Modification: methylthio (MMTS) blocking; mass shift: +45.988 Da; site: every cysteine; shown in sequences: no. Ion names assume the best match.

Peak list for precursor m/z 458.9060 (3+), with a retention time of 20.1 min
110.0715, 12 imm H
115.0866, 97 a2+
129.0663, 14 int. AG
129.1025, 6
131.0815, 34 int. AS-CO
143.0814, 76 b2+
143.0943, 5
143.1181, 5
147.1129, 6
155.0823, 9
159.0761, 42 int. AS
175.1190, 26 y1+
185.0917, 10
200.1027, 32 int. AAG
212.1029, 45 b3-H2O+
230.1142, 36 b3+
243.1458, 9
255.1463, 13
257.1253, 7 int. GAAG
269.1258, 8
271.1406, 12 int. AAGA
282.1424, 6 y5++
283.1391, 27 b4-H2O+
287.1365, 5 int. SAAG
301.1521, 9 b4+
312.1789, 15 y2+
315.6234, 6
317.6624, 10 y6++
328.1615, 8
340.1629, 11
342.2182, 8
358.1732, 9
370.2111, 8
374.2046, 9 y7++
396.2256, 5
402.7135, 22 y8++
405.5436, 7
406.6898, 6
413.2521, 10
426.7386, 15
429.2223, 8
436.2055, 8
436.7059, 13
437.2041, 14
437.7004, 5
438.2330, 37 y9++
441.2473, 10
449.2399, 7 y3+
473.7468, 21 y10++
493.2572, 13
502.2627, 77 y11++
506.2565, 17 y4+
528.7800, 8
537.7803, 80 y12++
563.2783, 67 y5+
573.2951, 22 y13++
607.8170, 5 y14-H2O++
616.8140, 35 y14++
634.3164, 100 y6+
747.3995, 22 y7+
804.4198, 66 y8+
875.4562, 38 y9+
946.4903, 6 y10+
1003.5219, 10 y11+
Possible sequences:
* AASAAGAAGLAGGHHR (99%)
Molecular formula: C56H91N23O18
Theoretical neutral mass: 1373.6912 Da
Species: Rattus norvegicus
Observed mass: 1373.696 Da

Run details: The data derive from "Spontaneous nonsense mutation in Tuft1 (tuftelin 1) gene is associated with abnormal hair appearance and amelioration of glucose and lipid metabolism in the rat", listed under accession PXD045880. The sample was taken from Rattus norvegicus. Recorded for this sample: strain: BXH6 recombinant inbred; material: liver; genotype: Tuft1 nonsense mutant. Protein cleavage by trypsin. The measurements used Orbitrap Exploris 480 as the mass spectrometer and HCD for fragmentation.